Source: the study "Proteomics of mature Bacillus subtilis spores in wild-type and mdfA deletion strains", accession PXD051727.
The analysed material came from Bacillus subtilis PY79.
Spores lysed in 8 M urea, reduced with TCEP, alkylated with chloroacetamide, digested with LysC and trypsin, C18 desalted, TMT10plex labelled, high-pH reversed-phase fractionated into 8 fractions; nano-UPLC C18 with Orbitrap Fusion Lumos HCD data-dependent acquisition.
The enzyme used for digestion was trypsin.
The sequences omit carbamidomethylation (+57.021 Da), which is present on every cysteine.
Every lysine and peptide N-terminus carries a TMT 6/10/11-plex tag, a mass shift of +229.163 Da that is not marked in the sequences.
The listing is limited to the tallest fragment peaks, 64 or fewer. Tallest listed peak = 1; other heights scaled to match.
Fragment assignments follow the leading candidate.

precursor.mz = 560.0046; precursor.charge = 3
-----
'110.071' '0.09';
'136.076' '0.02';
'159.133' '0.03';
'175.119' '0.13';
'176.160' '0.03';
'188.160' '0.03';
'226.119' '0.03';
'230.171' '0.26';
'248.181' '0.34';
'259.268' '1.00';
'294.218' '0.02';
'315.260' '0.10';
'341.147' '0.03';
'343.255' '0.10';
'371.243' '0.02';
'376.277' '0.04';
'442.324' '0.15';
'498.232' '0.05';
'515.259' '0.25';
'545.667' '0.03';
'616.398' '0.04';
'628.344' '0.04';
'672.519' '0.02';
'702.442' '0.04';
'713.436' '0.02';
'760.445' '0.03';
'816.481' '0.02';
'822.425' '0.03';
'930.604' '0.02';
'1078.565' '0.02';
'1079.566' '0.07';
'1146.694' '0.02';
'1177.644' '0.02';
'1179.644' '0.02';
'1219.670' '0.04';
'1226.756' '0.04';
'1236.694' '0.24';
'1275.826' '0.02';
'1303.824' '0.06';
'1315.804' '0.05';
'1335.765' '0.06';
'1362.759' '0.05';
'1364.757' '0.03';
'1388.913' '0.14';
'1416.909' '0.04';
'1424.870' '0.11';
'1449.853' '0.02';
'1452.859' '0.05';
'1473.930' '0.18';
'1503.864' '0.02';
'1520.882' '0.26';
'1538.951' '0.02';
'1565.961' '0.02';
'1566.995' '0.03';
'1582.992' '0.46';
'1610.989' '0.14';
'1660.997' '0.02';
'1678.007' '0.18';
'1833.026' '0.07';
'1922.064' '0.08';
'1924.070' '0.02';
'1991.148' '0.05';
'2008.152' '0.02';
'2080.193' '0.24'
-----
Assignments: [(136.076, "immonium Y"), (175.119, "y1"), (230.171, "tag ion"), (315.260, "a1"), (343.255, "b1"), (442.324, "b2"), (616.398, "y3-NH3"), (702.442, "b4"), (816.481, "b5"), (1219.670, "y8-NH3"), (1236.694, "y8"), (1335.765, "y9"), (1678.007, "precursor")]
Rank 1: IVPYNTQTKR
Match probability: 0.99
Mods: only the fixed ones
Elemental formula: C70[13C]8H130N18[15N]2O20
Monoisotopic mass: 1676.9979 Da
Bonds covered: 5 of 9
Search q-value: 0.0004
Protein: Penicillin-binding protein 1F (pbpF, P38050)
Taxon: Bacillus subtilis
Neutral mass: 1676.992 Da
Stretches of unproven order: P3-Y4, T6-K9